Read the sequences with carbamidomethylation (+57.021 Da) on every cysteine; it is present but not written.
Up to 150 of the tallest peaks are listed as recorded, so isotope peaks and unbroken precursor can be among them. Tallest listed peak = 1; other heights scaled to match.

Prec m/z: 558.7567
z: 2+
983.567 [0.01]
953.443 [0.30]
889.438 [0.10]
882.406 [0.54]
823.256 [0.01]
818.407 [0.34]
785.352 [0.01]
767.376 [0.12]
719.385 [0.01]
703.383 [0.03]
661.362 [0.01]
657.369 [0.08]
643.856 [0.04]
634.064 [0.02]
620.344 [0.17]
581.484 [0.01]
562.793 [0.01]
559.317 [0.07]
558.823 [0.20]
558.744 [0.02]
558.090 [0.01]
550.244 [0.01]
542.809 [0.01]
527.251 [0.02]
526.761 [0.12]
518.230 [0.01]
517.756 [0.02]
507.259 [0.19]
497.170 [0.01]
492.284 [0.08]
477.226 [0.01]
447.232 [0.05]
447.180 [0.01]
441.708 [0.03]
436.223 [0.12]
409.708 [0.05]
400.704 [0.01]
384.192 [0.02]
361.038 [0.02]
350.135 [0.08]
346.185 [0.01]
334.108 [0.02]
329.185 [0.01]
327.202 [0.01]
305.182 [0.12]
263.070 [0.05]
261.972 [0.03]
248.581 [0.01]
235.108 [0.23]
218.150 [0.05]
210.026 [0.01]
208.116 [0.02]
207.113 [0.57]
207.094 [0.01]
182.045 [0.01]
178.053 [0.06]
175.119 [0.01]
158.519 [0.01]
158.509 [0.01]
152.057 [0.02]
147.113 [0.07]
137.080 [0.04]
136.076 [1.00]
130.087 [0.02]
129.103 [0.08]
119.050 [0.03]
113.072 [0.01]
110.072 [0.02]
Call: YADM(ox)LAMSAK - secure, 99%
Chemical formula: C47H77N11O16S2
Backbone bonds with an ion: 9 of 9
Protein match: Tryptophanase (tnaA, Q8XB34)
Residues: 260-269
Fragment assignments: y1 +K at 147.113; y2 +A at 218.150; y3 +S at 305.182; y4 +M at 436.223; y5 +A at 507.259; y6 +L at 620.344; y7 +M(ox) at 767.376; y7 2+ at 384.192; y8 +D at 882.406; y8 2+ at 441.708; y9 +A at 953.443; y9 2+ at 477.226; b2 +YA at 235.108; b3 +D at 350.135; b4 +M(ox) at 497.170; y1-H2O at 129.103; y1-NH3 at 130.087; y7-CH4SO at 703.383; y8-CH4SO at 818.407; y8-CH4SO 2+ at 409.708; a2 at 207.113; p-CH4SO 2+ at 526.761; p-NH3 2+ at 550.244; DM(ox) internal at 263.070; ADM(ox) internal at 334.108; imm. Y at 136.076; imm. Y M+1 at 137.080; a2 M+1 at 208.116

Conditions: The biological source of the sample is Escherichia coli. Experimental condition: strain: chi1488 (minicell-producing); material: minicells (cell poles); extract: anti-GFP pull-down of MS2-GFP-bound RNA, on-bead tryptic digest. Cleavage enzyme: trypsin. Measured on Q Exactive Plus. The software merged each recognised isotope cluster into one peak at charge 1.